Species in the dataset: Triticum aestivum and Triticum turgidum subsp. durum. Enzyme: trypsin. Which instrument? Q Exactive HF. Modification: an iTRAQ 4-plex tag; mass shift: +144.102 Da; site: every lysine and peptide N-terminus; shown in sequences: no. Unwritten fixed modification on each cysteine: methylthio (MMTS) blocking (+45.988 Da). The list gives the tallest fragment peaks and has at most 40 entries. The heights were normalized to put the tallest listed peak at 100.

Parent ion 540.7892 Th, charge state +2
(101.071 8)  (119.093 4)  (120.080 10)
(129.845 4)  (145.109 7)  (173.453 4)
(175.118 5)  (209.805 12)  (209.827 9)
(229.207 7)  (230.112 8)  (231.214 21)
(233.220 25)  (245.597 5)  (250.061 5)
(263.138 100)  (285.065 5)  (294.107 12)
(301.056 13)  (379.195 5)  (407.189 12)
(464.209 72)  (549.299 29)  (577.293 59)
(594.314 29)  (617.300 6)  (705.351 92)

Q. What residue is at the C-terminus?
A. Phenylalanine (F)

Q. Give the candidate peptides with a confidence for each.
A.
1. CLGLQLPF	0.99

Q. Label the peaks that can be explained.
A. 101.07 immonium Q | 120.08 immonium F | 145.11 whole tag | 263.14 y(2) | 294.11 b(1) | 379.20 a(2) | 407.19 b(2) | 464.21 b(3) | 549.30 a(4) | 577.29 b(4) | 705.35 b(5)